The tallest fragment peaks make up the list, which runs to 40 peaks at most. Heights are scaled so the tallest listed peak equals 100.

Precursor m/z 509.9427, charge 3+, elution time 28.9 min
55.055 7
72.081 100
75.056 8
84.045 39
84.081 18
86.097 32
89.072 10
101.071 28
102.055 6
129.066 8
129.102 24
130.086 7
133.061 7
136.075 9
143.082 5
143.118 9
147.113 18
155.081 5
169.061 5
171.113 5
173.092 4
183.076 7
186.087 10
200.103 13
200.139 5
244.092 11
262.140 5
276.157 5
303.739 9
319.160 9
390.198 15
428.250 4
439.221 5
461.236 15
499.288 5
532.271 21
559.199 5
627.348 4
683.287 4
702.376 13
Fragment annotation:
147.113,y1+ +K
262.140,y2+ +D
319.160,y3+ +G
390.198,y4+ +A
461.236,y5+ +A
532.271,y6+ +A
702.376,y8+ +GL
200.139,b2+ +AK
428.250,b4+ +EV
499.288,b5+ +A
627.348,b6+ +Q
129.102,y1-H2O+
130.086,y1-NH3+
129.066,internal AG
143.082,internal AA
143.118,internal VA-CO
171.113,internal VA
186.087,internal QG
200.103,internal AQ
244.092,internal AGD
72.081,immonium V
84.045,immonium E-H2O
84.081,immonium K-NH3
86.097,immonium L/I
101.071,immonium Q
102.055,immonium E
Proposed peptide: AKEVAQAQGLAAAGDK
Reliability: very strong, 99%
Modifications: none
Elemental formula: C64H110N20O23
Theoretical neutral mass: 1526.8053 Da
Error: +0.7 ppm
Backbone bonds with an ion: 11 of 15
Protein's organism: Fructobacillus tropaeoli
Measured neutral mass: 1526.806 Da

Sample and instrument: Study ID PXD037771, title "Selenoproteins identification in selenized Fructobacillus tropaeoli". Sample from Fructobacillus tropaeoli. Experimental condition: strain: CRL 2034; material: cell-free extract; medium: MRSf; time: 24 h growth; extract: size-exclusion chromatography selenium peak fraction, trypsin digest. Proteins were cut into peptides with trypsin. The instrument was Q Exactive HF, and the fragmentation method was HCD.